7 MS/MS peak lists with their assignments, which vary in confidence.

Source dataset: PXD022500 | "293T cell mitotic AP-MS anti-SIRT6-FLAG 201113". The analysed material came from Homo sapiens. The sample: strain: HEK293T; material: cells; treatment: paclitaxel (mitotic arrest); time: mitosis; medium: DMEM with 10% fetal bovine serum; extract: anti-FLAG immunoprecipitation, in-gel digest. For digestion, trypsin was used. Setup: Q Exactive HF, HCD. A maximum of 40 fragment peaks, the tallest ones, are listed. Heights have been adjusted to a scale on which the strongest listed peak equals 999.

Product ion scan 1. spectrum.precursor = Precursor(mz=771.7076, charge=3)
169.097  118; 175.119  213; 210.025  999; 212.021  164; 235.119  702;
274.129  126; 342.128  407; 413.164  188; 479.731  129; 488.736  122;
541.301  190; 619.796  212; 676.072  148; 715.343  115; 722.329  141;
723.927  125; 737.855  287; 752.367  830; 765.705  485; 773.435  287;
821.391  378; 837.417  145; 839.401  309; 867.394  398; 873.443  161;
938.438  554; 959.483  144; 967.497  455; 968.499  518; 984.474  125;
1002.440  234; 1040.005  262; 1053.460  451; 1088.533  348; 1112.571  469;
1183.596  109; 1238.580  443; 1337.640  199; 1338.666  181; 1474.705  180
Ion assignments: {"175.119": "y1", "235.119": "b2", "274.129": "b3-H2O", "479.731": "b9-H2O(2+)", "488.736": "b9(2+)", "619.796": "y11(2+)", "715.343": "b13-H2O(2+)", "722.329": "b7-H2O", "737.855": "y13(2+)", "752.367": "y7", "765.705": "prec-H2O(3+)", "821.391": "b8-H2O", "839.401": "b8", "1040.005": "y19(2+)", "1088.533": "y20(2+)", "1238.580": "y11", "1337.640": "y12", "1474.705": "y13"}
Leading candidate: HPGSFDVVHVK(cm)DANGNSFATR [0.35]; none of these [0.65]

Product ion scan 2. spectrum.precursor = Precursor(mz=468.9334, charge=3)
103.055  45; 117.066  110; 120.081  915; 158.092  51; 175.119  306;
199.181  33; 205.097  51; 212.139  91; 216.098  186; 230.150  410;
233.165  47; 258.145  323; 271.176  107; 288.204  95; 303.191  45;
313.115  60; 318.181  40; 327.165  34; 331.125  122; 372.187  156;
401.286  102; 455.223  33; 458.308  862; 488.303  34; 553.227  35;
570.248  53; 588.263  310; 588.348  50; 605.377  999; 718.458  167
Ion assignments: {"117.066": "a1", "120.081": "immonium F", "158.092": "y1-NH3", "175.119": "y1", "205.097": "FG internal", "216.098": "NT internal", "230.150": "a2", "258.145": "b2", "271.176": "y2-NH3", "288.204": "y2", "303.191": "y5(2+)", "313.115": "NTD-H2O internal", "318.181": "LFG internal", "331.125": "NTD internal", "372.187": "b3", "401.286": "y3", "455.223": "b4-H2O", "458.308": "y4", "570.248": "b5-H2O", "588.263": "b5", "588.348": "y5-NH3", "605.377": "y5", "718.458": "y6"}
Leading candidate: (cam)-SLNTDVLFGLLR [0.75]; none of these [0.25]

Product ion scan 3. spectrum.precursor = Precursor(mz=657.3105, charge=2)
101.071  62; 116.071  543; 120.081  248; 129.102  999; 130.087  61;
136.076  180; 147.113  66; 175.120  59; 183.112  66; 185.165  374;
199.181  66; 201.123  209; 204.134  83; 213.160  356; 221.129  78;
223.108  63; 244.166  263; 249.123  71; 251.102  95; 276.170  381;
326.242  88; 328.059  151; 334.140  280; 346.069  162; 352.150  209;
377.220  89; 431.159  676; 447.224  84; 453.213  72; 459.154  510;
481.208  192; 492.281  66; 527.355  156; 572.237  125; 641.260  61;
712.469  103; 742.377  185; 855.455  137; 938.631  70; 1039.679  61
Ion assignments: {"116.071": "y1", "120.081": "immonium F", "136.076": "immonium Y", "244.166": "y2", "328.059": "b3-H2O", "334.140": "SYT-H2O internal", "346.069": "b3", "352.150": "SYT internal", "377.220": "TFK internal", "431.159": "a4", "459.154": "b4", "492.281": "y4", "572.237": "b5", "641.260": "b6-H2O", "742.377": "y6", "855.455": "y7"}
Leading candidate: C(pyrocam)SDIISYTFKP [0.70]; none of these [0.30]

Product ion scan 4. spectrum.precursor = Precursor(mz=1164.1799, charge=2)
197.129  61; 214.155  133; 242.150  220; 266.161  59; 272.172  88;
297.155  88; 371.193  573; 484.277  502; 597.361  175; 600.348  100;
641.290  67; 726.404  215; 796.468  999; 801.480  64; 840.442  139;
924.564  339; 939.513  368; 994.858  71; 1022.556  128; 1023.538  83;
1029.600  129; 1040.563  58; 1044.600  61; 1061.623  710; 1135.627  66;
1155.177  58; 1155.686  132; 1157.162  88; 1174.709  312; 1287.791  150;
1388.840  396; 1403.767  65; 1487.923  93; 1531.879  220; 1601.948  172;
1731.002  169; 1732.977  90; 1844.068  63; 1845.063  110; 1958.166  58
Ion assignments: {"197.129": "PV internal", "214.155": "a2", "242.150": "b2", "266.161": "HK internal", "272.172": "y2", "371.193": "b3", "484.277": "b4", "597.361": "b5", "600.348": "y5", "726.404": "b6", "796.468": "y7", "801.480": "y14(2+)", "840.442": "b7", "924.564": "y8", "939.513": "b8", "1022.556": "b9-H2O", "1023.538": "b9-NH3", "1040.563": "b9", "1044.600": "y9-NH3", "1061.623": "y9", "1135.627": "b10-H2O", "1155.177": "prec-H2O(2+)", "1155.686": "prec-H2O(2+) 13C", "1174.709": "y10", "1287.791": "y11", "1388.840": "y12", "1531.879": "b13", "1601.948": "y14", "1731.002": "y15", "1844.068": "y16", "1845.063": "y16 13C"}
Leading candidate: (cam)-IAELLENVTLIHKPVSLQPR [0.75]; none of these [0.25]

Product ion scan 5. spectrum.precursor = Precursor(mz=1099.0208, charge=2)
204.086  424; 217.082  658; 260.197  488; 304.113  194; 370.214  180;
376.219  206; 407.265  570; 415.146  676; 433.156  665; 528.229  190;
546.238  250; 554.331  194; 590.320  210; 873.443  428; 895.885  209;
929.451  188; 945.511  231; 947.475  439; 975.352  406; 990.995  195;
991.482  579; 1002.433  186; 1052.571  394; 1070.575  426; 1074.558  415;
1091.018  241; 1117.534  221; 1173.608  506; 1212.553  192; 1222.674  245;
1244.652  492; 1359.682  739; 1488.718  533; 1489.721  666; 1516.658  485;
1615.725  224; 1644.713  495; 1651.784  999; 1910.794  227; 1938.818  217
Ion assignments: {"217.082": "b2", "260.197": "y2", "304.113": "b3", "407.265": "y3", "415.146": "b4-H2O", "433.156": "b4", "528.229": "b5-H2O", "546.238": "b5", "554.331": "y4", "947.475": "y15(2+)", "990.995": "y16(2+)", "1074.558": "y8", "1173.608": "y9", "1244.652": "y10", "1359.682": "y11", "1488.718": "y12", "1489.721": "y12 13C", "1651.784": "y13"}
Leading candidate: TDSEIYEDAVELQQFFIK + a sodium ion in place of a proton (+21.982 Da) (site open) [0.90]

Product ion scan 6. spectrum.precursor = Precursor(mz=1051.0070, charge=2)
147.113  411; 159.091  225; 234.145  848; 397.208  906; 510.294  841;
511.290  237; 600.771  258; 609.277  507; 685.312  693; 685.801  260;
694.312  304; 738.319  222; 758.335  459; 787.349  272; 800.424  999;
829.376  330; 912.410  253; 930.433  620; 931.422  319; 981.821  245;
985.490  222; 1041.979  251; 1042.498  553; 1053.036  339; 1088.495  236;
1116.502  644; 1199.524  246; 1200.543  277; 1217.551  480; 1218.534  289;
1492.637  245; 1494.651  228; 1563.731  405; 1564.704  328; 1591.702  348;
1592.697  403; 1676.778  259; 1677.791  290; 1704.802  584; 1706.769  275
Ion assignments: {"147.113": "y1", "159.091": "immonium W", "234.145": "y2", "397.208": "y3", "510.294": "y4", "600.771": "b11-NH3(2+)", "609.277": "b11(2+)", "738.319": "b13-NH3(2+)", "758.335": "b7", "787.349": "b14-H2O(2+)", "829.376": "b8", "912.410": "b9-H2O", "930.433": "b9", "985.490": "y8", "1041.979": "prec-H2O(2+)", "1042.498": "prec-NH3(2+)", "1116.502": "b10", "1199.524": "b11-H2O", "1200.543": "b11-NH3", "1217.551": "b11", "1492.637": "b13", "1591.702": "b14", "1592.697": "b14 13C", "1704.802": "b15"}
Leading candidate: ATNRGEEATWTC(pam)TVLYSK [0.75]; none of these [0.25]

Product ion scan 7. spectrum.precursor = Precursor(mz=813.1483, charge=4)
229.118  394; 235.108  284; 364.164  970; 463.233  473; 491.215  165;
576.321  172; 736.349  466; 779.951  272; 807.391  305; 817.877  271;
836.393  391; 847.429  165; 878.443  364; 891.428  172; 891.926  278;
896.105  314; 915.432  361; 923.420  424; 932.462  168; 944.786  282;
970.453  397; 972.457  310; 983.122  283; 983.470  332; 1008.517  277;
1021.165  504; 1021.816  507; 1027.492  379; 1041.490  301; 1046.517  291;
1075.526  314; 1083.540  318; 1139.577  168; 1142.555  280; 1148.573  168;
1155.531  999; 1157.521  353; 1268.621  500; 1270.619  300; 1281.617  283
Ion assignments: {"229.118": "LD internal", "235.108": "AY internal", "364.164": "y3", "463.233": "y4", "491.215": "LDFD internal", "576.321": "y5", "736.349": "y6", "807.391": "y7", "944.786": "y24(3+)", "970.453": "y8", "983.122": "y25(3+)", "1041.490": "y9", "1046.517": "b18(2+)", "1083.540": "y19(2+)", "1155.531": "y10", "1268.621": "y11"}
Leading candidate: SVLDFDFEKLC(cam)SISLSHINAYAC(cam)LVC(cam)GK via the M+3 peak [0.90]